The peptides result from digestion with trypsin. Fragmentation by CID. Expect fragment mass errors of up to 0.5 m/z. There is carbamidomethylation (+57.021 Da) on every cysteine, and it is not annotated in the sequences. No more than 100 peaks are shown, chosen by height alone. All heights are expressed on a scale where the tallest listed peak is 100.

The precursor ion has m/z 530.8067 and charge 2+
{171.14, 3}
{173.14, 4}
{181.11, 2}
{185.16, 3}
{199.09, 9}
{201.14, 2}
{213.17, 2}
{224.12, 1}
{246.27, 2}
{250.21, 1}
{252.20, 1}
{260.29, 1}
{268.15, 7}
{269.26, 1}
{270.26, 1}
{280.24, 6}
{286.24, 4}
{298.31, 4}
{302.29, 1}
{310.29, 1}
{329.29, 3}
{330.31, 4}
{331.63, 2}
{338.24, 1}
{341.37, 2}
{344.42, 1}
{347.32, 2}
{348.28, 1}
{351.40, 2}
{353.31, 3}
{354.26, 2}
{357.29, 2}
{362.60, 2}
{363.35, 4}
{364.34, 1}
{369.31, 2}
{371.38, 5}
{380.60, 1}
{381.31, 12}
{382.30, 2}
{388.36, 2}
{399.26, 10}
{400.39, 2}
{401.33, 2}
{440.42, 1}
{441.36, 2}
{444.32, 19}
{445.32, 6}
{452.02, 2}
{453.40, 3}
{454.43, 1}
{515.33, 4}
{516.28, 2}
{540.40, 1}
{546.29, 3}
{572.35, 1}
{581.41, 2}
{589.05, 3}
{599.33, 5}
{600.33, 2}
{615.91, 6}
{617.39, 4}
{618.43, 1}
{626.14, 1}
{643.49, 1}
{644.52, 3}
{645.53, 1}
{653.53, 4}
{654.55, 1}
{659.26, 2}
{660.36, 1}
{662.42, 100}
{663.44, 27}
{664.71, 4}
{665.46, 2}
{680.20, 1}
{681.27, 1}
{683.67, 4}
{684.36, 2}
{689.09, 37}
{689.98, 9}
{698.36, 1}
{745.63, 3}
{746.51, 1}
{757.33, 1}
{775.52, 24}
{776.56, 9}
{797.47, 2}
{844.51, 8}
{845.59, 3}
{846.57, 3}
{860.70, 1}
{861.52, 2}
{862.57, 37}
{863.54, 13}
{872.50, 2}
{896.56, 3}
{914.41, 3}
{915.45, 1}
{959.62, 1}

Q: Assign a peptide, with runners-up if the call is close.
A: TPSLFAPTVK (99%)

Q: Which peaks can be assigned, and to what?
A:
  171.14 a2
  199.09 b2
  268.15 b3-H2O
  286.24 b3
  329.29 y3-H2O
  330.31 y3-NH3
  381.31 b4-H2O
  382.30 b4-H2O 13C
  388.36 y7++
  399.26 b4
  400.39 b4 13C
  444.32 y4
  445.32 y4 13C
  515.33 y5
  516.28 y5 13C
  546.29 b5
  599.33 b6-H2O
  600.33 b6-H2O 13C
  617.39 b6
  618.43 b6 13C
  662.42 y6
  663.44 y6 13C
  775.52 y7
  776.56 y7 13C
  844.51 y8-H2O
  862.57 y8
  863.54 y8 13C
  896.56 b9-H2O
  914.41 b9
  915.45 b9 13C

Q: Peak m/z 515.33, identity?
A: m/z 515.33 is y5: the last 5 residues (APTVK), charge 1+.

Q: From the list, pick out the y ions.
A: y4, y5, y6, y7 and y8.

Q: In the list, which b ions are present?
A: b2, b3, b4, b5, b6 and b9.